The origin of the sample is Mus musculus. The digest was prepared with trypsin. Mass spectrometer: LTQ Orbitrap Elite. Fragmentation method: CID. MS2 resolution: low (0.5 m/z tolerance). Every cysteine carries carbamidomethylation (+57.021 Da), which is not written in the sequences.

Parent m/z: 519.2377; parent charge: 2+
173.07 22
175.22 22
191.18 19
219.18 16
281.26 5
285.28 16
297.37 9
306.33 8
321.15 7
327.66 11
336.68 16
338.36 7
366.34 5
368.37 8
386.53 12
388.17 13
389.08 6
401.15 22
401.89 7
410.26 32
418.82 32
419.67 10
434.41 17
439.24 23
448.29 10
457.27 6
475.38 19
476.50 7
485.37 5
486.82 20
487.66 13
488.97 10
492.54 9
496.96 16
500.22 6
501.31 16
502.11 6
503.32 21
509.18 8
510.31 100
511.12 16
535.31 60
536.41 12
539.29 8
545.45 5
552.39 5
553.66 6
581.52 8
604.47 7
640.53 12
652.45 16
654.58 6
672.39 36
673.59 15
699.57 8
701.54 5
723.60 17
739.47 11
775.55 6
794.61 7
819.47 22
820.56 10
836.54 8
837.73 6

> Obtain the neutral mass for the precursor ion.
Subtract 1.00728 from the m/z and multiply the result by 2: 1036.461 Da.

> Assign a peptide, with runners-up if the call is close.
SMFHTQMR - 99%

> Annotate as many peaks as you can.
parent-H2O²⁺	510.31
y_4	535.31
y_5	672.39
y_6²⁺	410.26
y_6	819.47
y_1	175.22
b_4	503.32
a_2	191.18
y_3	434.41
b_2	219.18
y_4 M+1	536.41
y_6 M+1	820.56
y_2	306.33
b_5	604.47
a_3	338.36
b_4-H2O	485.37
b_3	366.34

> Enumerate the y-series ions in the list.
y1, y2, y3, y4, y5 and y6.